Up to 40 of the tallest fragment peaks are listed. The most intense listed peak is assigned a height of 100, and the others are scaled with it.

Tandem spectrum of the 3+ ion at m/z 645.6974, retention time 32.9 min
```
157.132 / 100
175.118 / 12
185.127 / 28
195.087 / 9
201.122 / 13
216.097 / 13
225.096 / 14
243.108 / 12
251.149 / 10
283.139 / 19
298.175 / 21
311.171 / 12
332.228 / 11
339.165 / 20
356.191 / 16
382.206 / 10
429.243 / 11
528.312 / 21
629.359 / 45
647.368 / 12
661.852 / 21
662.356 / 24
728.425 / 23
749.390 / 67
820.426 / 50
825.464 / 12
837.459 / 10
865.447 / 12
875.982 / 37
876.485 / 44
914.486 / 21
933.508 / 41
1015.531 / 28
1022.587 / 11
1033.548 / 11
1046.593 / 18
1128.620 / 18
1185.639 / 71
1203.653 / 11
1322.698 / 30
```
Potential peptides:
#1 AITTILHGLTGEVTVN[-17.0265]GKK | 0.75
Peak assignments: 157.132 [a2]; 185.127 [b2]; 195.087 [int. HG]; 201.122 [int. VT]; 251.149 [int. LH]; 283.139 [int. N[-17.0265]GK]; 332.228 [y3]; 382.206 [int. VN[-17.0265]GK]; 429.243 [y4]; 528.312 [y5]; 629.359 [y6]; 661.852 [y13++]; 662.356 [y13++ isotope]; 728.425 [y7]; 825.464 [y16++]; 875.982 [y17++]; 876.485 [y17++ isotope]; 914.486 [y9]; 1015.531 [y10]; 1128.620 [y11]; 1185.639 [y12]; 1322.698 [y13]

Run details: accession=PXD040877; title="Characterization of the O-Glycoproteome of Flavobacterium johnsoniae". Sample source (organism): Flavobacterium johnsoniae UW101. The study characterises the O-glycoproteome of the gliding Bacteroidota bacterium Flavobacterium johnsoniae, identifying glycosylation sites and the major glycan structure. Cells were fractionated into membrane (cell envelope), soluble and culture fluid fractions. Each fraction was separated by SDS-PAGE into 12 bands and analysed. Experimental condition: strain: UW101; material: soluble fraction; extract: SDS-PAGE gel bands, trypsin digest. Proteins were digested with trypsin. The measurements were made on Orbitrap Fusion Lumos.